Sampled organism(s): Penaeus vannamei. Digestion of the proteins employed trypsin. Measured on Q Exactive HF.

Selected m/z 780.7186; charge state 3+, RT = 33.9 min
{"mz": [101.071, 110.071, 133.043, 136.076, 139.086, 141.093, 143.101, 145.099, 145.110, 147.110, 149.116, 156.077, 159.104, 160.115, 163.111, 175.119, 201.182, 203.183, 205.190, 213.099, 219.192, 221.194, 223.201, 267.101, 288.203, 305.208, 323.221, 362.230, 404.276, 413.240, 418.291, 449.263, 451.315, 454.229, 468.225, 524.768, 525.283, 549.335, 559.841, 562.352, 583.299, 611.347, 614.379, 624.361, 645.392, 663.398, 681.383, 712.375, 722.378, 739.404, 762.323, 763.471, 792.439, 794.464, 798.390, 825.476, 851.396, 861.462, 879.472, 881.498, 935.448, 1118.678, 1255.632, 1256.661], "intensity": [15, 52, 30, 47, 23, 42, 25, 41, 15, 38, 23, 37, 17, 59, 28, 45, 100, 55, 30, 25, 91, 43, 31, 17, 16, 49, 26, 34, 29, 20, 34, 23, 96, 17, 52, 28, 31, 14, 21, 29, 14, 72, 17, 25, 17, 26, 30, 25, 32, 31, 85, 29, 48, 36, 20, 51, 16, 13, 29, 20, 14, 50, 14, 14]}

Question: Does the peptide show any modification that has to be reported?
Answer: Yes. The peptide carries the following: an iTRAQ 8-plex tag on the N-terminus, carbamidomethylation on C7, carbamidomethylation on C10 and an iTRAQ 8-plex tag on K15.

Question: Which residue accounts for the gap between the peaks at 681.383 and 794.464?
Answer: They sit 113.081 apart, and that matches leucine or isoleucine (L/I) (residue mass 113.084).

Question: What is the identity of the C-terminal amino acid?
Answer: Lysine, K.

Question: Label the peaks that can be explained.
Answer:
y1+: 451.315
y4+: 825.476
tag ion: 305.208
imm. Y: 136.076
b5+: 794.464
b1+: 362.230
imm. C(cam): 133.043
b4+: 681.383
b3+: 624.361
b6+: 881.498
y4++: 413.240
y2+: 614.379
imm. Q: 101.071

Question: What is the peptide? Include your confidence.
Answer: (itraq8)-GYVGLSC(cam)QDC(cam)APNYK(itraq8) [very strong, 99%]

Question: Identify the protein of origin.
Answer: Putative basement membrane-specific heparan sulfate proteoglycan core protein-like (C7M84_024879, A0A423TZT5), residues 102 to 116.